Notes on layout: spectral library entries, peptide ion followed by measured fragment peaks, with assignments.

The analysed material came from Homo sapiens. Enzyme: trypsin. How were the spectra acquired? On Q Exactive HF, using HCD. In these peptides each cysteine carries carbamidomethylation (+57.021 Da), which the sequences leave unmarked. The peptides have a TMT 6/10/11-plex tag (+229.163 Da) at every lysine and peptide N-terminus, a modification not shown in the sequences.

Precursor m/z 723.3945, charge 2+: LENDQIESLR
110.072 15
112.087 9 immonium R-NH3
115.087 6
116.071 11
156.113 7
158.092 21 y1-NH3
173.128 22 int(SL-CO)
173.150 8
175.119 71 y1
186.153 10
188.160 8
197.128 6
201.123 8 int(SL)
226.082 5 int(EN-H2O)
230.077 5 int(ND)
230.170 100 intact tag
230.176 18
244.093 10 int(EN)
271.176 9 y2-NH3
288.203 9 y2
312.155 6
315.259 29 a1
341.109 8
343.254 31 b1
351.187 12
358.135 10 int(NDQ)
358.208 8 y3-NH3
375.235 41 y3
394.673 5
444.301 9 a2
472.296 30 b2
487.178 6 int(ENDQ)
494.695 12
504.277 8 y4
586.340 20 b3
617.361 8 y5
629.383 6
679.276 5
701.366 87 b4
714.878 6 precursor-NH3++
718.393 12
727.409 16 y6-H2O
728.392 10 y6-NH3
745.419 63 y6
801.430 12 a5
829.425 80 b5
860.446 8 y7
914.515 8 a6
942.509 18 b6
957.461 5 y8-NH3
974.489 23 y8
1043.557 5 a7
1071.551 17 b7
1085.522 5 y9-H2O
1103.532 20 y9
1140.571 10 b8-H2O
1158.584 7 b8
1216.618 12
1270.630 10
1273.638 15
1287.654 20
1288.653 29
1290.663 19
1291.661 51
Reliability: 0.99

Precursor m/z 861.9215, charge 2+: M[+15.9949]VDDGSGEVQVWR
158.092 9 y1-NH3
159.092 20 immonium W
173.150 6
175.119 48 y1
176.160 8
186.153 7
187.071 9
188.160 13
227.066 11
228.134 10
230.170 92 intact tag
230.176 14
285.212 21
288.119 9
299.150 7
313.207 34
316.114 39
327.145 10
344.172 26 y2-NH3
358.265 47
361.198 12 y2
376.275 13
377.206 12 b1
384.281 7
384.296 13
387.151 22 int(VDDG)
412.275 12 b2-CH4SO
443.240 6 y3-NH3
460.266 6 y3
474.240 7
485.343 7
527.303 42 b3-CH4SO
586.392 11
588.324 8 y4
606.285 9
642.329 54 b4-CH4SO
676.319 6
677.323 20
687.393 32 y5
699.349 8 b5-CH4SO
748.359 10
786.383 11 b6-CH4SO
808.897 9
820.915 7
829.920 90 precursor-CH4SO++
843.404 13 b7-CH4SO
873.457 14 y7
944.450 11
960.489 6 y8
972.447 54 b8-CH4SO
1017.511 100 y9
1036.447 8 b8
1071.516 19 b9-CH4SO
1132.538 45 y10
1199.574 23 b10-CH4SO
1247.564 16 y11
1346.634 15 y12
1429.668 12
1483.686 7
1484.687 8
1486.695 6
1500.706 15
1501.708 24
1503.716 23
Reliability: 0.99